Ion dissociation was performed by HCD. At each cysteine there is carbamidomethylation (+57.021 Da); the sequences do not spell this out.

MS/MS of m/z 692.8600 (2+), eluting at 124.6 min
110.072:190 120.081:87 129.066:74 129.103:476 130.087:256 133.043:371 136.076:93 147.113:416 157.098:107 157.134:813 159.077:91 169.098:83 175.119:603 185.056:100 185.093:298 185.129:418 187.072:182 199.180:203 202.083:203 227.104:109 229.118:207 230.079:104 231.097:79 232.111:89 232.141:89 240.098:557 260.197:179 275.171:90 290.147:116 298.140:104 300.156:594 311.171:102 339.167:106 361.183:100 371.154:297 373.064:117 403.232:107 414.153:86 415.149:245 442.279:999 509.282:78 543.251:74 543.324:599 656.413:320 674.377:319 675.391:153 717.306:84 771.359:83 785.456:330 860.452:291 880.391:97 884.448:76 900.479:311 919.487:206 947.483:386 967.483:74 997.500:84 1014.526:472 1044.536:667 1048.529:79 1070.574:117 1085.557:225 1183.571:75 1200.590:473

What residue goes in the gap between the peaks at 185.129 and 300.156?
A gap of 115.027 fits aspartate (D), residue mass 115.027.

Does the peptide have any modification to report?
None.

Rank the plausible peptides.
ALDANDELTPLGR (99%)

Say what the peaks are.
157.134 = a2; 159.077 = internal DA-28; 175.119 = y1; 185.129 = b2; 187.072 = internal DA; 202.083 = internal ND-28; 229.118 = internal LD; 230.079 = internal ND; 232.141 = y2; 300.156 = b3; 442.279 = y4; 543.324 = y5; 656.413 = y6; 785.456 = y7; 900.479 = y8; 997.500 = y9-17; 1014.526 = y9; 1085.557 = y10; 1183.571 = y11-17; 1200.590 = y11

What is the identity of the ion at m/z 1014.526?
The annotation at m/z 1014.526 is y9, which stands for the last 9 residues (NDELTPLGR), charge 1+.

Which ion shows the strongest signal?
m/z 442.279 is due to y4, that is, the last 4 residues (PLGR), charge 1+.

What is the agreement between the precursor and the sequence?
The m/z calculates to 692.8570, so the error is +4.4 ppm.

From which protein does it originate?
ATP-dependent RNA helicase A (DHX9, Q08211), residues 841 to 853.